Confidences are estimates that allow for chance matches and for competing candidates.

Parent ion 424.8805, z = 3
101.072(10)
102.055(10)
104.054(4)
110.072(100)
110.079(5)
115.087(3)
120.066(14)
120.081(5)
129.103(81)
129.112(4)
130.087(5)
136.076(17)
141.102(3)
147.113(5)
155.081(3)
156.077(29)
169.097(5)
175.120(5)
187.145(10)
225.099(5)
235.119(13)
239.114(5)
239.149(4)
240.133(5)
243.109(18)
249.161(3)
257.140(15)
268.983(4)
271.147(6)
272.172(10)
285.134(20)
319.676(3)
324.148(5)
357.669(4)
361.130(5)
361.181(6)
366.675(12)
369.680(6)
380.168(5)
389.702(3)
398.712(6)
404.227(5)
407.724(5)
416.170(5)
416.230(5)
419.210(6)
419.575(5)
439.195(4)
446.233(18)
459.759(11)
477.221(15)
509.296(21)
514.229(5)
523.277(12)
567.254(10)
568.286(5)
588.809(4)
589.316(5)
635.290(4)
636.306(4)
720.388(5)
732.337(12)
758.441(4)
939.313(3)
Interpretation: HFGKAPGTPHSH 99%
Modified residues: none; Chemical formula: C57H81N19O15; Calculated monoisotopic mass: 1271.6160 Da; Explained intensity: 49%; Bond coverage: 8 of 11; Protein: Large ribosomal subunit protein eL18 (RPL18, Q07020); Position in protein: 151-162; Protein's organism: Homo sapiens; Measured neutral mass: 1271.620 Da; Order not fixed by the main ion series: G3-A5, G7-T8
Fragment assignments:
* 110.072 = immonium H
* 120.081 = immonium F
* 141.102 = int AP-CO
* 155.081 = int PG
* 156.077 = y1
* 169.097 = int AP
* 225.099 = y2-H2O
* 235.119 = int PH
* 239.114 = y4²⁺
* 243.109 = y2
* 257.140 = a2
* 271.147 = b5²⁺
* 285.134 = b2
* 319.676 = b6²⁺
* 324.148 = b3-H2O
* 357.669 = y7-H2O²⁺
* 366.675 = y7²⁺
* 380.168 = y3
* 389.702 = b8-H2O²⁺
* 398.712 = b8²⁺
* 404.227 = int FGKA
* 419.210 = p-NH3³⁺
* 477.221 = y4
* 523.277 = b5-H2O
* 568.286 = y11²⁺
* 635.290 = y6
* 732.337 = y7

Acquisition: Sample source (organism): Homo sapiens. Experimental condition: strain: HUVEC; material: endothelial cell lysate immunoprecipitate; treatment: VEGF; time: 60 min; method: nanoLC-MS/MS Q Exactive, label-free DDA. Acquired with HCD fragmentation.